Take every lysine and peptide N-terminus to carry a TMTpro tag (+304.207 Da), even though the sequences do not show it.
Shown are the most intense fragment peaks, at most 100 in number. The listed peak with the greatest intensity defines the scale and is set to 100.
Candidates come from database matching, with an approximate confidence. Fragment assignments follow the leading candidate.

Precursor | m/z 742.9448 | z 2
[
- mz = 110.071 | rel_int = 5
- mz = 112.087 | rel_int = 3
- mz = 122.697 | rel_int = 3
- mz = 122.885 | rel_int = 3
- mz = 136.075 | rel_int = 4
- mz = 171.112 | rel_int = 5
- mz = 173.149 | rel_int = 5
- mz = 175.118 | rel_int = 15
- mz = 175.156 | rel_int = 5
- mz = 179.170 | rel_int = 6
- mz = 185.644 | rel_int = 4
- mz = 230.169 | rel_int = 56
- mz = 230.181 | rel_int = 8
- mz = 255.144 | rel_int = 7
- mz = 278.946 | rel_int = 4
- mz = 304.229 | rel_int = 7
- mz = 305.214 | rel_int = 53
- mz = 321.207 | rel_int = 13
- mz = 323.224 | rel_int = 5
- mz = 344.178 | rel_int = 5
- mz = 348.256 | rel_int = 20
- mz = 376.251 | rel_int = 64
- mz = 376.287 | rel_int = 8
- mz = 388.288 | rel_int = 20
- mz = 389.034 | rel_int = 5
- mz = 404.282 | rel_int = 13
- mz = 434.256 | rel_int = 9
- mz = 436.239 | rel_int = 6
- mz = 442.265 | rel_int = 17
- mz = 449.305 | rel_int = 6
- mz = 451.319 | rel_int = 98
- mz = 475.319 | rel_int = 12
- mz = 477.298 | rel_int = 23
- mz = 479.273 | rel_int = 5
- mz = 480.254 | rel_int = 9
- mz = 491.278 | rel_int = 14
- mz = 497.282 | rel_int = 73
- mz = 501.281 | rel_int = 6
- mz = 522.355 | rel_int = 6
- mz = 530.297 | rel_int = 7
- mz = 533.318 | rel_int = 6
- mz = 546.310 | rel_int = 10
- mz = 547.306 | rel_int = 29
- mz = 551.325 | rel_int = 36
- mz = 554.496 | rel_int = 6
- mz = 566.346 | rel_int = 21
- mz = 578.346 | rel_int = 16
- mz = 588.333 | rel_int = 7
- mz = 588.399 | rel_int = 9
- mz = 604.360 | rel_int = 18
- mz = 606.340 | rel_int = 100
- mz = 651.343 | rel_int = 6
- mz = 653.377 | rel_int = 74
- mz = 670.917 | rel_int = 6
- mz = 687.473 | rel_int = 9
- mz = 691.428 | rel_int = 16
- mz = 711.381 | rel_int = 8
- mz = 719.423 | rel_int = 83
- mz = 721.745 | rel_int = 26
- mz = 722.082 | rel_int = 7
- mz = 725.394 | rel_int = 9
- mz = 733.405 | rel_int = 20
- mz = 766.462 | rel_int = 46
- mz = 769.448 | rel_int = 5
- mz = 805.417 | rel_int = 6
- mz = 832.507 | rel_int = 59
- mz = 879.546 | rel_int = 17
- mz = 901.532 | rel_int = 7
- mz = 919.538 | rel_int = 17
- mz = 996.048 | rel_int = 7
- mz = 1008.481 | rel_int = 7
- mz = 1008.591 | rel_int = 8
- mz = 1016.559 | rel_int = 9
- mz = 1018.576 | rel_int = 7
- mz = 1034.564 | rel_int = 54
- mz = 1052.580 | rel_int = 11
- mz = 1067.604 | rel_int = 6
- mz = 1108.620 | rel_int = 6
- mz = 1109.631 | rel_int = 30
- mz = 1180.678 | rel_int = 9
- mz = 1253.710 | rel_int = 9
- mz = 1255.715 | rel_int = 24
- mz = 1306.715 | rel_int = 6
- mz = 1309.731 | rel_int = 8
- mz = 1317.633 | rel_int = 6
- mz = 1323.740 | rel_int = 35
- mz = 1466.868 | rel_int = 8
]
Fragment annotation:
* 451.319 = y1+
* 566.346 = y2+
* 653.377 = y3+
* 766.462 = y4+
* 879.546 = y5+
* 1008.591 = y6+
* 1109.631 = y7+
* 376.251 = b1+
* 477.298 = b2+
* 606.340 = b3+
* 719.423 = b4+
* 832.507 = b5+
* 919.538 = b6+
* 1034.564 = b7+
* 546.310 = y7-H2O++
* 588.333 = b3-H2O+
* 901.532 = b6-H2O+
* 1016.559 = b7-H2O+
* 348.256 = a1+
* 449.305 = a2+
* 578.346 = a3+
* 691.428 = a4+
* 344.178 = int. TEI
* 305.214 = tag ion
Putative peptide: ATEILSDK
Reliability: 99%
Calculated monoisotopic mass: 1483.8743 Da | Mass error: +0.5 ppm | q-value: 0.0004

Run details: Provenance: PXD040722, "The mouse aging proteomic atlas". The sample material stems from Mus musculus. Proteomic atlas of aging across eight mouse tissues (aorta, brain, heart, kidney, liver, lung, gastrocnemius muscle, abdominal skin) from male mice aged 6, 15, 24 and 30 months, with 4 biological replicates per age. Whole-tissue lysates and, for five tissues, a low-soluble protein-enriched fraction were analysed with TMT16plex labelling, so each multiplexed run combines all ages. Experimental condition: strain: C57BL/6J; genotype: wild type; mixed in run: ages 6, 15, 24 and 30 months. Peptides were generated by digestion with trypsin. MS used: Orbitrap Fusion Lumos.